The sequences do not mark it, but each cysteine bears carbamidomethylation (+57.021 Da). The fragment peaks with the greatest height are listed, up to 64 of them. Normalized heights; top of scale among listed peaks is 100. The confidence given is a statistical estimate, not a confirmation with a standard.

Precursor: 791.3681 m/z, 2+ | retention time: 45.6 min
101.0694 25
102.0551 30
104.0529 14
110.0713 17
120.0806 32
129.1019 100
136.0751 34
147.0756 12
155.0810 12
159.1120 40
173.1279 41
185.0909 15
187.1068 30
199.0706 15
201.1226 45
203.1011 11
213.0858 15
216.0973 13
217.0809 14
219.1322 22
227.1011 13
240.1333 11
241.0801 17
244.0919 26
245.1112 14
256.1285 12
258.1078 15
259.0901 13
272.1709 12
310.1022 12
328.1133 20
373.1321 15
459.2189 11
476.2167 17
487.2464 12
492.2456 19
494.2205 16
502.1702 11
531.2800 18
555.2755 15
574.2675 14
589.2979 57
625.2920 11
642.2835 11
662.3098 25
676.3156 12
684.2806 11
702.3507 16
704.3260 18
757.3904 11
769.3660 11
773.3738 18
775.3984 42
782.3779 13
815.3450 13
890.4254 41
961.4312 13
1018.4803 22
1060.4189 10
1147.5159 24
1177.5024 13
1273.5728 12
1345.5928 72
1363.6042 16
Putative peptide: SVKTDMIDQEESIS
Conf.: high
Lower-ranked matches: n/a
Calculated monoisotopic mass: 1580.7240 Da; Mass error: -1.5 ppm; Cleavages seen: 8 of 13
Labelled peaks:
mz,ion
1345.5928,b12-H2O+
201.1226,y2-H2O+
775.3984,b7+
890.4254,b8+
159.1120,a2+
187.1068,b2+
102.0551,immonium E
662.3098,b6+
101.0694,immonium Q
1147.5159,b10+
1018.4803,b9+
219.1322,y2+
531.2800,b5+
476.2167,internal KTDM
1363.6042,b12+
373.1321,internal DQE
574.2675,b10++
104.0529,immonium M
757.3904,b7-H2O+

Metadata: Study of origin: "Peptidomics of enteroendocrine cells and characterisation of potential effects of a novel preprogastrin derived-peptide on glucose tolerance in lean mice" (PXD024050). This one is from Mus musculus. Digestion enzyme: none used. Data acquired on Q Exactive.